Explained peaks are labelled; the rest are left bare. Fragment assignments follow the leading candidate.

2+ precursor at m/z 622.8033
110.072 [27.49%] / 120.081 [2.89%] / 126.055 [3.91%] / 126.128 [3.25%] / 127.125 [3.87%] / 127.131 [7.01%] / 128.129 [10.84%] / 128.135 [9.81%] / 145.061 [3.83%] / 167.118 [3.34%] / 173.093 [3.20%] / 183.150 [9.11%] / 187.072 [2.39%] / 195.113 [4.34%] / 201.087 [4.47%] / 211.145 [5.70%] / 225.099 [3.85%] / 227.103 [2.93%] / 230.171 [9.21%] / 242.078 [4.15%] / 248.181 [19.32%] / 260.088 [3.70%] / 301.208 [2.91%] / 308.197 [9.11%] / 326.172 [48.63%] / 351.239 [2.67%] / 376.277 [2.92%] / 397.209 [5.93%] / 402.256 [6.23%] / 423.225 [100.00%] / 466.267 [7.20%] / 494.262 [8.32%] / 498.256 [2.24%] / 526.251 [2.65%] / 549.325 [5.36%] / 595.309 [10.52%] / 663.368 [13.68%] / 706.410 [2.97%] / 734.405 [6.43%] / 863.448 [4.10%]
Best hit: not identified
Precursor neutral mass: 1243.592 Da

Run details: Material from Mus musculus was analysed. Islet proteins digested, TMT labeled, sequential TiO2 enrichment of phosphopeptides and formerly sialylated N-linked glycopeptides; LC-MS/MS on Orbitrap Fusion Lumos and Q Exactive HF. Conditions of this sample: strain: C57BL/6J; material: pancreatic islets.